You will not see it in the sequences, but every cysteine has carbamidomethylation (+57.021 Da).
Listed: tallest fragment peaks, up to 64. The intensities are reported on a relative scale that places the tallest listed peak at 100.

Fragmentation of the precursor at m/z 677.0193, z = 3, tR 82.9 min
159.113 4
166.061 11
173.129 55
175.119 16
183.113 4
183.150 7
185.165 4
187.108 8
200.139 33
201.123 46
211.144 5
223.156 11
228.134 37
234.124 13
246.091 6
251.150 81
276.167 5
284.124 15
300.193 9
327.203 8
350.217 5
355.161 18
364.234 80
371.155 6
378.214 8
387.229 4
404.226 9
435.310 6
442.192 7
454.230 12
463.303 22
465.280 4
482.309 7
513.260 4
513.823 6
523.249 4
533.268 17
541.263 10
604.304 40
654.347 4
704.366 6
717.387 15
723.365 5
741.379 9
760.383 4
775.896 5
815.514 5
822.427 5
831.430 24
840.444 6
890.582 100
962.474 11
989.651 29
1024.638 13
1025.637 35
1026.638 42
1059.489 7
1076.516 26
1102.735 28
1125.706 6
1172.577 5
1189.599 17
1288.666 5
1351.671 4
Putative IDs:
  SLVSPADAVINMNLAEQTR: 99%
Chemical formula: C85H145N25O30S
Theoretical neutral mass: 2028.0310 Da
Mass error: +2.5 ppm
Intensity explained: 38%
Bond coverage: 14 of 18
Order taken from the database: S1-L2, P5-A8
Ions assigned: 173.129 -> a2 | 175.119 -> y1 | 183.113 -> b2-H2O | 201.123 -> b2 | 276.167 -> y2 | 284.124 -> internal PAD | 300.193 -> b3 | 327.203 -> internal VIN | 355.161 -> internal PADA | 371.155 -> internal SPAD | 387.229 -> b4 | 404.226 -> y3 | 454.230 -> internal PADAV | 533.268 -> y4 | 604.304 -> y5 | 717.387 -> y6 | 723.365 -> b8-H2O | 741.379 -> b8 | 822.427 -> b9-H2O | 831.430 -> y7 | 840.444 -> b9 | 962.474 -> y8 | 1059.489 -> y9-NH3 | 1076.516 -> y9 | 1172.577 -> y10-NH3 | 1189.599 -> y10 | 1288.666 -> y11

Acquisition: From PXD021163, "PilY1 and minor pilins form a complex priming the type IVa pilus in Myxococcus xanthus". Species sampled: Myxococcus xanthus DK 1622. Conditions of this sample: strain: DK1622 derivative. Digestion enzyme: trypsin. The spectra were recorded on Q Exactive.